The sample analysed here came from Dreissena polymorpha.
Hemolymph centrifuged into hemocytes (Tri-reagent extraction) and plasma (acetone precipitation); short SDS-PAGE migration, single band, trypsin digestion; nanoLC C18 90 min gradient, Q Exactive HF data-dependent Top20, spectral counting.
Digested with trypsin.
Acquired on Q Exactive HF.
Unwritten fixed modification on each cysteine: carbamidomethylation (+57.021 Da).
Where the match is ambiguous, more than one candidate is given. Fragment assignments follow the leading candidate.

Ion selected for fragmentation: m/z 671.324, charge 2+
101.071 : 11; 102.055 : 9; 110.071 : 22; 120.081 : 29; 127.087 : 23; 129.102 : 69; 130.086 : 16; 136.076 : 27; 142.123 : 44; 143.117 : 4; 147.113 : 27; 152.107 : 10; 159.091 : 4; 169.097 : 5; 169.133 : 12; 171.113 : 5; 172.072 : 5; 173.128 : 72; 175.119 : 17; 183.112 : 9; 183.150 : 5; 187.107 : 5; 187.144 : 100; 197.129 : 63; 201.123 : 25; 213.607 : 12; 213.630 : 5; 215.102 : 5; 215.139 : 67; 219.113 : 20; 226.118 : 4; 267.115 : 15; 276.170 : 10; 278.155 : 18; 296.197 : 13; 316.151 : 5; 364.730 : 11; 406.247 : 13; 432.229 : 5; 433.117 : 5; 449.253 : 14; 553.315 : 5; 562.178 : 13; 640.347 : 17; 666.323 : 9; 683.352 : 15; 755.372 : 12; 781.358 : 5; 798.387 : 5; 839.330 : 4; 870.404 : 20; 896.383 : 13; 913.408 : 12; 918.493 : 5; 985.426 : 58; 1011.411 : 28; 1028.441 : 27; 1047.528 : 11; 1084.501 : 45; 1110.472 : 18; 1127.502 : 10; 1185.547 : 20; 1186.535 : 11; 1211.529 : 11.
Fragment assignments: {"147.113": "y1", "278.155": "y2", "449.253": "y3", "683.352": "y5", "798.387": "y6", "913.408": "y7", "1028.441": "y8", "1127.502": "y9", "215.139": "b2", "129.102": "y1-H2O", "130.086": "y1-NH3", "432.229": "y3-NH3", "666.323": "y5-NH3", "781.358": "y6-NH3", "896.383": "y7-NH3", "1011.411": "y8-NH3", "1110.472": "y9-NH3", "1211.529": "y10-NH3", "197.129": "b2-H2O", "296.197": "b3-H2O", "187.144": "a2", "173.128": "int. TV-CO", "183.112": "int. TV-H2O", "187.107": "int. VD-CO", "201.123": "int. TV", "215.102": "int. VD", "316.151": "int. TVD", "433.117": "int. DDDS", "120.081": "immonium F"}
Interpretation: ITVDDDSFK(carb)MK
Certainty: 80%